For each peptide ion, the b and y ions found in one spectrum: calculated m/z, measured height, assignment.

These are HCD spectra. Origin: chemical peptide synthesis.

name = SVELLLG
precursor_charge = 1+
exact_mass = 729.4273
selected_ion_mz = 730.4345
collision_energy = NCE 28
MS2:
187.108  80 (b2+)
189.123  30 (y2+)
302.207  30 (y3+)
316.150  330 (b3+)
415.292  50 (y4+)
429.234  930 (b4+)
542.318  1000 (b5+)
544.334  30 (y5+)
655.403  360 (b6+)

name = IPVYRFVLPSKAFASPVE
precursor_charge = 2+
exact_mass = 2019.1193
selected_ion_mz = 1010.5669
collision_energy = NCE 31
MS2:
148.060  20 (y1+)
211.144  80 (b2+)
247.129  120 (y2+)
310.213  40 (b3+)
344.182  1000 (y3+)
431.214  380 (y4+)
473.276  10 (b4+)
502.251  40 (y5+)
543.329  10 (b9++)
573.314  20 (y11++)
629.377  70 (b5+)
649.319  50 (y6+)
650.892  30 (b11++)
686.411  120 (b12++)
720.356  40 (y7+)
759.945  60 (b13++)
774.433  10 (y14++)
776.445  40 (b6+)
795.464  50 (b14++)
838.980  120 (b15++)
875.514  340 (b7+)
887.506  40 (b16++)
935.483  10 (y9+)
937.040  70 (b17++)
954.025  30 (y17++)
988.598  740 (b8+)
1032.536  140 (y10+)
1085.651  20 (b9+)
1145.620  30 (y11+)
1172.683  50 (b10+)
1300.778  80 (b11+)
1371.815  60 (b12+)
1518.883  40 (b13+)
1589.920  60 (b14+)
1676.952  70 (b15+)

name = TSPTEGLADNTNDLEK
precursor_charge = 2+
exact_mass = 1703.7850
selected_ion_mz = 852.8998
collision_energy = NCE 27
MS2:
147.113  20 (y1+)
189.087  20 (b2+)
276.155  20 (y2+)
387.187  10 (b4+)
389.239  30 (y3+)
504.266  10 (y4+)
516.230  20 (b5+)
573.251  10 (b6+)
618.309  20 (y5+)
659.810  10 (y12++)
686.336  30 (b7+)
710.334  10 (y13++)
719.357  20 (y6+)
757.373  20 (b8+)
758.860  1000 (y14++)
802.376  40 (y15++)
833.400  60 (y7+)
948.427  110 (y8+)
1019.464  220 (y9+)
1132.548  50 (y10+)
1189.570  180 (y11+)
1318.612  70 (y12+)
1419.660  30 (y13+)
1429.644  10 (b14+)
1516.713  30 (y14+)

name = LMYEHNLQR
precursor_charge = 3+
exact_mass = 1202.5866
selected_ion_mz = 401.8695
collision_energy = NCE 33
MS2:
175.119  430 (y1+)
245.132  60 (b2+)
303.178  150 (y2+)
334.185  1000 (y5++)
398.707  150 (y6++)
416.262  280 (y3+)
480.238  350 (y7++)
530.305  880 (y4+)
537.238  30 (b4+)
545.759  170 (y8++)
667.363  770 (y5+)
788.340  10 (b6+)
796.406  430 (y6+)
959.469  150 (y7+)

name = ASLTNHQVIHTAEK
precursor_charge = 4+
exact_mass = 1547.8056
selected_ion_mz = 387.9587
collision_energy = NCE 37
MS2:
147.113  830 (y1+)
159.076  510 (b2+)
276.155  380 (y2+)
293.153  250 (y5++)
347.193  760 (y3+)
349.695  230 (y6++)
448.240  1000 (y4+)
531.788  110 (y9++)
585.299  740 (y5+)
698.383  310 (y6+)
797.452  320 (y7+)
925.510  230 (y8+)

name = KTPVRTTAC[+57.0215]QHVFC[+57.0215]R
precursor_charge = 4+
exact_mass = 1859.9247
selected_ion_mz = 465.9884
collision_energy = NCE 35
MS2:
175.119  180 (y1+)
230.150  40 (b2+)
335.150  70 (y2+)
359.676  180 (y5++)
428.256  20 (b8++)
482.218  570 (y3+)
508.271  30 (b9++)
512.250  220 (y12+++)
544.601  1000 (y13+++)
578.284  460 (y14+++)
581.286  530 (y4+)
589.763  20 (y9++)
640.287  20 (y10++)
718.345  260 (y5+)
767.872  20 (y12++)
816.398  20 (y13++)
846.404  40 (y6+)

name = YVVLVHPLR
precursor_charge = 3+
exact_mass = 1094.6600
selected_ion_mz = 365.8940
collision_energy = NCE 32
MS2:
175.119  280 (y1+)
193.132  30 (y3++)
261.661  510 (y4++)
263.139  90 (b2+)
288.203  60 (y2+)
311.195  90 (y5++)
362.207  30 (b3+)
367.737  100 (y6++)
385.256  1000 (y3+)
417.271  50 (y7++)
522.315  580 (y4+)
621.383  480 (y5+)
734.467  270 (y6+)
833.536  30 (y7+)

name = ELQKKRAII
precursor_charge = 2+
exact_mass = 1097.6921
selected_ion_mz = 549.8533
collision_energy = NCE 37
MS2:
132.102  90 (y1+)
243.134  130 (b2+)
245.186  60 (y2+)
364.761  90 (y6++)
392.245  40 (b6++)
427.764  80 (b7++)
428.790  110 (y7++)
472.324  330 (y4+)
484.306  380 (b8++)
485.332  190 (y8++)
600.419  790 (y5+)
728.514  1000 (y6+)
783.484  40 (b6+)
854.521  40 (b7+)
856.573  750 (y7+)
967.605  40 (b8+)

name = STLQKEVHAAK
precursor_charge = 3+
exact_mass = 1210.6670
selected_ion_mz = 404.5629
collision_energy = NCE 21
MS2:
147.113  80 (y1+)
189.087  240 (b2+)
213.627  80 (y4++)
218.150  30 (y2+)
263.161  240 (y5++)
289.187  90 (y3+)
302.171  10 (b3+)
327.682  10 (y6++)
344.187  20 (b6++)
391.730  120 (y7++)
426.246  110 (y4+)
430.230  20 (b4+)
455.759  180 (y8++)
462.251  60 (b8++)
497.769  40 (b9++)
512.301  1000 (y9++)
525.314  30 (y5+)
533.288  40 (b10++)
558.325  20 (b5+)
562.825  120 (y10++)
654.357  50 (y6+)
687.367  110 (b6+)
782.452  80 (y7+)
786.436  30 (b7+)